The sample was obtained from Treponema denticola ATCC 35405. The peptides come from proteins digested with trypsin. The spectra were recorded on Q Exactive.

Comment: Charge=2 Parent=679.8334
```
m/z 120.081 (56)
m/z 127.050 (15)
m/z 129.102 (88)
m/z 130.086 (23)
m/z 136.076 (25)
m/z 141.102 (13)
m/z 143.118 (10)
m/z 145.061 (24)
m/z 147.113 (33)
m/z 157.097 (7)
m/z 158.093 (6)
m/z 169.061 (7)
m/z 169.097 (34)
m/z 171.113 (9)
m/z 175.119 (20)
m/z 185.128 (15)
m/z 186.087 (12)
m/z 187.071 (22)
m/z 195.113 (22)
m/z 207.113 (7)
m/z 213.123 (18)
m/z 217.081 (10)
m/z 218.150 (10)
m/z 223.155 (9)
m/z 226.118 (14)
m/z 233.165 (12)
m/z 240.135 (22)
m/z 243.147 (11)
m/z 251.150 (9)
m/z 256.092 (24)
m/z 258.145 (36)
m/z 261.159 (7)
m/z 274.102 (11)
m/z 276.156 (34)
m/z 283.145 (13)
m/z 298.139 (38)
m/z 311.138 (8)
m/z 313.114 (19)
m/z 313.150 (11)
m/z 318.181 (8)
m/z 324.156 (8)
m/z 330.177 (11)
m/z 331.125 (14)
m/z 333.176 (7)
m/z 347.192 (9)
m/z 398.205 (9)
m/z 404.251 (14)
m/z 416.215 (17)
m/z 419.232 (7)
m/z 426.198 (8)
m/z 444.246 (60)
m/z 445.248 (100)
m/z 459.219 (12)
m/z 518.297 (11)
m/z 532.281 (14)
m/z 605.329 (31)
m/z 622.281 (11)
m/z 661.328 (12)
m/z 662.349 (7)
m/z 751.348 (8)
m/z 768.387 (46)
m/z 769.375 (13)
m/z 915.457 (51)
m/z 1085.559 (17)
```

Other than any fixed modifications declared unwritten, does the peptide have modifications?
None.

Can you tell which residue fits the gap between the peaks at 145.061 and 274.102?
The interval measures 129.041 and matches glutamate (E), residue mass 129.043.

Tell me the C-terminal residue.
Lysine, K.

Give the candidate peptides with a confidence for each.
GSEGLFYSNKEK
How sure: almost certain, 99%

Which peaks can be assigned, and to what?
120.081,F immonium
127.050,b2-H2O
129.102,y1-H2O
130.086,y1-NH3
136.076,Y immonium
145.061,b2
147.113,y1
256.092,b3-H2O
258.145,y2-H2O
274.102,b3
276.156,y2
313.114,b4-H2O
318.181,internal GLF
330.177,internal SNK
331.125,b4
404.251,y3
426.198,b5-H2O
459.219,internal SNKE
518.297,y4
605.329,y5
768.387,y6
915.457,y7
1085.559,y9